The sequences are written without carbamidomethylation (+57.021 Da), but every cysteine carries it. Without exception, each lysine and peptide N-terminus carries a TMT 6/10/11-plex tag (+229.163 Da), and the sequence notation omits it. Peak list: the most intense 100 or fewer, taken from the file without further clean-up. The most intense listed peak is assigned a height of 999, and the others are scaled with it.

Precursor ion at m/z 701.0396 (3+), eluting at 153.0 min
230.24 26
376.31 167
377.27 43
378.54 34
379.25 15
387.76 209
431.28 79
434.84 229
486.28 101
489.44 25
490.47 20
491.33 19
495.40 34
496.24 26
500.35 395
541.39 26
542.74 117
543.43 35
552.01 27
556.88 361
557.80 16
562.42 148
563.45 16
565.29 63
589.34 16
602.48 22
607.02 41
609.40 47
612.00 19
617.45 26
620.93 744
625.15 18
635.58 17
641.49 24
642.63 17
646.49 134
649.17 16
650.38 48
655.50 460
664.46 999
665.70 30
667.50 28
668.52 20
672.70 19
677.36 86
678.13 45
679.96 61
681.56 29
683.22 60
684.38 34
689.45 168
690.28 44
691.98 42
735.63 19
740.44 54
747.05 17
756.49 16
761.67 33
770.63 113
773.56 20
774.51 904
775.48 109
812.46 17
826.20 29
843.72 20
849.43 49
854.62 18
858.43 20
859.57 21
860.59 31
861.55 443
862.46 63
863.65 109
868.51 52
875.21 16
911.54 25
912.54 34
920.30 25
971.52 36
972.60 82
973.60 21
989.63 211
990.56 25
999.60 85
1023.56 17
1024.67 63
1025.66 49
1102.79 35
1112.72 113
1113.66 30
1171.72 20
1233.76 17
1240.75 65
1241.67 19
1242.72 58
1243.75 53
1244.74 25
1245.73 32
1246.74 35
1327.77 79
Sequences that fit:
1. EHIMQMLQSPDWK | 0.99
PTMs: only the fixed ones
Elemental formula: C88[13C]8H151N21[15N]2O25S2
Calculated mass: 2100.0902 Da
Backbone bonds with an ion: 10 of 12
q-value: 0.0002
Residues whose order the peaks leave open: E1-I3
Assignments: 376.31: y1 | 377.27: y1 M+1 | 387.76: y4(2+) | 431.28: y5(2+) | 434.84: b5(2+) | 486.28: y6-H2O(2+) | 495.40: y6(2+) | 500.35: b6(2+) | 552.01: y7(2+) | 556.88: b7(2+) | 562.42: y2 | 563.45: y2 M+1 | 609.40: b3 | 617.45: y8(2+) | 620.93: b8(2+) | 655.50: b9-H2O(2+) | 664.46: b9(2+) | 677.36: y3 | 681.56: y9(2+) | 740.44: b4 | 770.63: b11(2+) | 774.51: y4 | 775.48: y4 M+1 | 861.55: y5 | 862.46: y5 M+1 | 863.65: b12(2+) | 868.51: b5 | 972.60: y6-NH3 | 973.60: y6-NH3 M+1 | 989.63: y6 | 990.56: y6 M+1 | 999.60: b6 | 1102.79: y7 | 1112.72: b7 | 1113.66: b7 M+1 | 1233.76: y8 | 1240.75: b8 | 1241.67: b8 M+1 | 1327.77: b9

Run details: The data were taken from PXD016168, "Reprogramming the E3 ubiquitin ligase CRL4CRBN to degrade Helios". Species sampled: Homo sapiens. Urea lysis, reduction/alkylation, methanol/chloroform precipitation, LysC/trypsin digestion, TMT 11-plex labelling, high-pH reversed-phase fractionation into 24 pooled fractions; nanoLC 190 min gradient on Orbitrap Fusion Lumos. Sample details: run type: fraction series; strain: Jurkat; material: cells; health: T-cell acute lymphoblastic leukemia cell line; time: 4 hours; tmt channels: vehicle (DMSO) x3, ALV1 1 µM, ALV2 1 µM; fraction: 20. Digestion of the proteins employed trypsin. Run on Orbitrap Fusion Lumos, fragmented with CID. The fragment scans are low resolution (about ±0.5 m/z).